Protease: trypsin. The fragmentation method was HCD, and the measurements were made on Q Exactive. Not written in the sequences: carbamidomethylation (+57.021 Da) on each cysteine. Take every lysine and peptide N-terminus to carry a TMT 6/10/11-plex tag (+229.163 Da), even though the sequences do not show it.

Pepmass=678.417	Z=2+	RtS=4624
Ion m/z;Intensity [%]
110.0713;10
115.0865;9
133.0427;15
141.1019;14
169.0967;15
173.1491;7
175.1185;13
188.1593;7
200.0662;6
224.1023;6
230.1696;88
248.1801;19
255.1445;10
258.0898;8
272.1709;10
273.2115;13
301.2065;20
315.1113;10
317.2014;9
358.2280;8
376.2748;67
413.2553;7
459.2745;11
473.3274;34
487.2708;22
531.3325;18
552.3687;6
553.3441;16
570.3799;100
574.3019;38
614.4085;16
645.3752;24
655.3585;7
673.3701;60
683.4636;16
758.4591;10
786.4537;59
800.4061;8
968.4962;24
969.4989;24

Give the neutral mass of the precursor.
The value is 1354.819 Da, the product of (m/z − 1.00728) and 2.

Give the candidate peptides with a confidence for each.
AGESVLPPK (99%)

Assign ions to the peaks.
* 230.1696 = tag ion
* 273.2115 = a1+
* 301.2065 = b1+
* 358.2280 = b2+
* 376.2748 = y1+
* 459.2745 = a3+
* 473.3274 = y2+
* 487.2708 = b3+
* 552.3687 = y3-H2O+
* 570.3799 = y3+
* 574.3019 = b4+
* 645.3752 = a5+
* 655.3585 = b5-H2O+
* 673.3701 = b5+
* 683.4636 = y4+
* 758.4591 = a6+
* 786.4537 = b6+

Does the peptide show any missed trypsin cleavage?
No missed sites.

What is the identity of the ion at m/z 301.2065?
m/z: 301.2065 | Ion: b1+ | Description: the first residue (A), charge 1+

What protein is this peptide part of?
Protein PRRC2C (Prrc2c, Q3TLH4), residues 1499 to 1507.

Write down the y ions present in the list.
y1, y2, y3 and y4.